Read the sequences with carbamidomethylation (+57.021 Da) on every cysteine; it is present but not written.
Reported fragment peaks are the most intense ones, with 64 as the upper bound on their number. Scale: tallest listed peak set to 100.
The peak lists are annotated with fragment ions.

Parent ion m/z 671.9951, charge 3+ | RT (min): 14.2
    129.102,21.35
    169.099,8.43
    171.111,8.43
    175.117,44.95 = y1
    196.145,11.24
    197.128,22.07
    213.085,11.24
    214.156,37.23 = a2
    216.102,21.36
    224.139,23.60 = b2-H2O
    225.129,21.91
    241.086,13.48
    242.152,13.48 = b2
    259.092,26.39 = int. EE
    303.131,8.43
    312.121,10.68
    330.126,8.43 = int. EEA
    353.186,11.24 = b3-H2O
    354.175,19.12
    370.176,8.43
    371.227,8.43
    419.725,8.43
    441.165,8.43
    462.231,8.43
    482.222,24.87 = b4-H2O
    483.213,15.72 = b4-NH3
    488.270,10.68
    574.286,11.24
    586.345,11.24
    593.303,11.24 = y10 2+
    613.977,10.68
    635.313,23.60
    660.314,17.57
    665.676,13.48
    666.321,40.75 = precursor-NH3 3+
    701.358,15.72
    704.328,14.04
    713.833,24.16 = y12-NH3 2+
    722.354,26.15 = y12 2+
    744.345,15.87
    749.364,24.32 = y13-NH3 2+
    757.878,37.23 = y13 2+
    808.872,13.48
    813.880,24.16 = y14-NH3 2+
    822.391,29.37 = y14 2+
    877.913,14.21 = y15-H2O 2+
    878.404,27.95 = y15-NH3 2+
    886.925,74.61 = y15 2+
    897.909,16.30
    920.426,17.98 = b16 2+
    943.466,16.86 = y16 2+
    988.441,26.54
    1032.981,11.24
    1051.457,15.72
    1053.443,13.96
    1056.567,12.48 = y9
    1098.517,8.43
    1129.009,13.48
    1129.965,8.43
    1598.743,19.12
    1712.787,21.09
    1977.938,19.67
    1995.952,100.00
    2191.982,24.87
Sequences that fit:
  QLEEAEEEAQRANANRR (secure, 99%)
PTMs: none; Chemical formula: C79H132N30O32; Matched intensity: 46%; Neutral mass: 2012.963 Da; Order not fixed by the main ion series: A9-R16

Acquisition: Sample species: Cyprinus carpio. The sample: material: skin mucus; treatment: Ichthyophthirius multifiliis exposure by cohabitation; time: 1 day post-exposure; group: exposed 1 day. Proteolysis: trypsin. Acquisition instrument: TripleTOF 5600.